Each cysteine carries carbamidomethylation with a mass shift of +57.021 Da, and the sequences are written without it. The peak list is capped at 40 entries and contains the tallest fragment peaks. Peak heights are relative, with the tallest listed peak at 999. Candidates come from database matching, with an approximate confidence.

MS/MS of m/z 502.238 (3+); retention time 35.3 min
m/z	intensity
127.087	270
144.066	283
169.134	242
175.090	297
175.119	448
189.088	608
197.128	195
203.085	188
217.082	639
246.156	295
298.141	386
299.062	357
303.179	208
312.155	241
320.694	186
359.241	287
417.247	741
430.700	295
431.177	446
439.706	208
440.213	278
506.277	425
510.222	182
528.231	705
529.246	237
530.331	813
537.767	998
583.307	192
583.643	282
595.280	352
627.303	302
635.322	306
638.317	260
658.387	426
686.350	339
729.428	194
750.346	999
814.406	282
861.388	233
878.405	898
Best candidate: DTVDPVQDEM[+15.9949]LAR (almost certain, 99%)
Mods: oxidation on M10
Calculated mass: 1503.6875 Da
Protein: DNA replication licensing factor MCM2 (MCM2, P49736)
Position in protein: 665-677
Labelled peaks:
169.134,internal PV-CO
175.119,y1
189.088,a2
197.128,internal PV
217.082,b2
246.156,y2
298.141,b3-H2O
312.155,internal VDP
359.241,y3
430.700,y7-H2O++
431.177,b4
439.706,y7++
440.213,internal DPVQ
506.277,y4
510.222,b5-H2O
528.231,b5
537.767,y9++
595.280,y10++
627.303,b6
635.322,y5
686.350,y6-CH4SO
750.346,y6
814.406,y7-CH4SO
878.405,y7

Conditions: This one is from Homo sapiens. Proteins were subjected to digestion with trypsin. Fragmentation: HCD.